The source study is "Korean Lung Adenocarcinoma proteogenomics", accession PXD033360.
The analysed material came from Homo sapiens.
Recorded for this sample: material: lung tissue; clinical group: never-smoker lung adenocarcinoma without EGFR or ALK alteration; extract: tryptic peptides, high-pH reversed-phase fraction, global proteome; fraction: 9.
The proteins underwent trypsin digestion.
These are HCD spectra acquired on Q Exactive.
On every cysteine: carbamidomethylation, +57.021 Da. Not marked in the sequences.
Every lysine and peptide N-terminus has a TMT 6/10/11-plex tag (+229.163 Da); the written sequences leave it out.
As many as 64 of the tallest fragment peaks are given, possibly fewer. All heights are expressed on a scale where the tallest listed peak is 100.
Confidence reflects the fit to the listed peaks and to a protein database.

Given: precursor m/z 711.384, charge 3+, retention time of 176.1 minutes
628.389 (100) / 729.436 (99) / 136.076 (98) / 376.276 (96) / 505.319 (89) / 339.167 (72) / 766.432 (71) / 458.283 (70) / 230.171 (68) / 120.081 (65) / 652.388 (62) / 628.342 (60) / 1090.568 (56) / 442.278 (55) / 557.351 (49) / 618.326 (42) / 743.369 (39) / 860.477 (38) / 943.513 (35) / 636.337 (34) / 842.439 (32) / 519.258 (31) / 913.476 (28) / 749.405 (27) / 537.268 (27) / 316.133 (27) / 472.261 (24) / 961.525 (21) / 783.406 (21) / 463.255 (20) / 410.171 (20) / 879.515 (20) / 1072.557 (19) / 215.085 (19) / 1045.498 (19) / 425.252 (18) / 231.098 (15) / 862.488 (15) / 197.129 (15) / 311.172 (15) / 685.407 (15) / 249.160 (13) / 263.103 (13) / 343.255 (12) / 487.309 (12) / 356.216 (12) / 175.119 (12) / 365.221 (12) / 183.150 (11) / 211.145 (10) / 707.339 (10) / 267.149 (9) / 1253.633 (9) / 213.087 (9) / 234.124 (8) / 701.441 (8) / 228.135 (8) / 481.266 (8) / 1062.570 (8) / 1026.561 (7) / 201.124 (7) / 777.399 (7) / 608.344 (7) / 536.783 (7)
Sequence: LDVATMTEYLNFEK (secure)
Theoretical neutral mass: 2131.1277 Da
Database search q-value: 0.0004
Source protein: Epithelial splicing regulatory protein 1 (ESRP1, Q6NXG1)
Species: Homo sapiens
Annotated peaks: immonium F (120.081), immonium Y (136.076), TE-H2O internal (213.087), LN internal (228.135), whole tag (230.171), TE internal (231.098), b1 (343.255), y1 (376.276), b2 (458.283), y2-H2O (487.309), y2 (505.319), b3 (557.351), b4 (628.389), y3 (652.388), a5 (701.441), b5 (729.436), y4-NH3 (749.405), y4 (766.432), b6 (860.477), y5-NH3 (862.488), y5 (879.515), b7-H2O (943.513), b7 (961.525), a8 (1062.570), b8-H2O (1072.557), b8 (1090.568), b9 (1253.633)